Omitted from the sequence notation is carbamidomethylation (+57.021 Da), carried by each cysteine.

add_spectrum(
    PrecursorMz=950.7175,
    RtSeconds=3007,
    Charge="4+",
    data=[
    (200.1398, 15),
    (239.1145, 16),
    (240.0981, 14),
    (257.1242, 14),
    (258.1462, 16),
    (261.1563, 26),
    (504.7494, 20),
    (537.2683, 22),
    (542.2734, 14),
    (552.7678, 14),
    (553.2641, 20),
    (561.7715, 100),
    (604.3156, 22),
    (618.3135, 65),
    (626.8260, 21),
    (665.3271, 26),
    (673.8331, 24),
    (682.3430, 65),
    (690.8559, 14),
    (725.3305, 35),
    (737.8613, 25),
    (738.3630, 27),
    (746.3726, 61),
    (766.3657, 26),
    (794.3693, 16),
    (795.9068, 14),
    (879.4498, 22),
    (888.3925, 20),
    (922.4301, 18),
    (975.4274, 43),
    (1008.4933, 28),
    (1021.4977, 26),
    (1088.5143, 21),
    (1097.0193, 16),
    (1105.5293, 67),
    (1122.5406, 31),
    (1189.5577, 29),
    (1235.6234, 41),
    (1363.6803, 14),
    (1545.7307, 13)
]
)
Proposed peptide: SGLFHSHLENLQQVPTSELHEQVTLSYGMFENK, probability 99%
PTMs: none
Chemical formula: C168H255N45O54S
Error: +2.6 ppm
Matched intensity: 86%
From protein: Beta-1,3-N-acetylglucosaminyltransferase lunatic fringe (LFNG, Q8NES3)
Location: 308-340
Protein's organism: Homo sapiens
Precursor neutral mass: 3798.841 Da
Residues the ladder does not order: S1-L3, F4-H5, S6-H7, P15-H20, E21-V23, G28-M29, F30-E31, N32-K33
Explained peaks: internal QQ at 257.12, b3 at 258.15, y2 at 261.16, b9^2 at 504.75, y4 at 537.27, b5 at 542.27, b10-18^2 at 552.77, b10-17^2 at 553.26, b10^2 at 561.77, b11^2 at 618.31, internal PTSELH at 665.33, b12-17^2 at 673.83, b12^2 at 682.34, y6 at 725.33, b13-17^2 at 737.86, b13-17^2 iso1 at 738.36, b13^2 at 746.37, b7 at 766.37, b14^2 at 795.91, b8 at 879.45, y7 at 888.39, y8 at 975.43, b9 at 1008.49, y9 at 1088.51, y19-17^2 at 1097.02, y19^2 at 1105.53, b10 at 1122.54, y10 at 1189.56, b11 at 1235.62, b12 at 1363.68, y13 at 1545.73

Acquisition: Biological source: Homo sapiens. Peptides were produced with trypsin as the protease. Fragmentation: HCD.